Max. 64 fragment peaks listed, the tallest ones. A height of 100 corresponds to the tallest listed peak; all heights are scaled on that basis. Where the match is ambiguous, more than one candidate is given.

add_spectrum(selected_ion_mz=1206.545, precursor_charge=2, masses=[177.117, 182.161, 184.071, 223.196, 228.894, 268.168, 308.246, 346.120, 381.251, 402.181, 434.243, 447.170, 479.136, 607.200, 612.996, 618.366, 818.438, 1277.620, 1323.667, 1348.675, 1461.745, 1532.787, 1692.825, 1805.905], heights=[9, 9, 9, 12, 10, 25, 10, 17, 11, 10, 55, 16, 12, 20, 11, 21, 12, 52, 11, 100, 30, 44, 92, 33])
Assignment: C[Carbamidomethyl]TGC[Carbamidomethyl]QLC[Carbamidomethyl]AIAC[Carbamidomethyl]EGIAEAIGMVK, 0.90
Formula: C97H166N28O33S5 | Calculated monoisotopic mass: 2411.0776 Da | Explained intensity: 81% | Backbone bonds with an ion: 10 of 21 | From protein: NADH-quinone oxidoreductase subunit I (nuoI, A0A060HFL4) | Residues: 64-85 | Taxon: Nitrososphaera viennensis | Order taken from the database: C1-C4, C11-I14, A15-E16, A17-I18, G19-K22
Peak annotations:
346.120 → internal-GC[Carbamidomethyl]Q
402.181 → internal-C[Carbamidomethyl]QL
434.243 → y4
447.170 → internal-TGC[Carbamidomethyl]Q
479.136 → b4
607.200 → b5
618.366 → y6
818.438 → y8
1277.620 → y12
1348.675 → y13
1461.745 → y14
1532.787 → y15
1692.825 → y16
1805.905 → y17

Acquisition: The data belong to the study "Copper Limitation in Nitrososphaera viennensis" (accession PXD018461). The sample was prepared from Nitrososphaera viennensis EN76. Sample details: strain: EN76; material: cells; treatment: copper limitation (TETA chelator); time: 13 days; extract: TRIzol protein extract. Proteolytic enzyme: trypsin. The instrument was Q Exactive Plus. These are deconvoluted peaks, so an ion of higher charge, the precursor included, can appear at its 1+ m/z.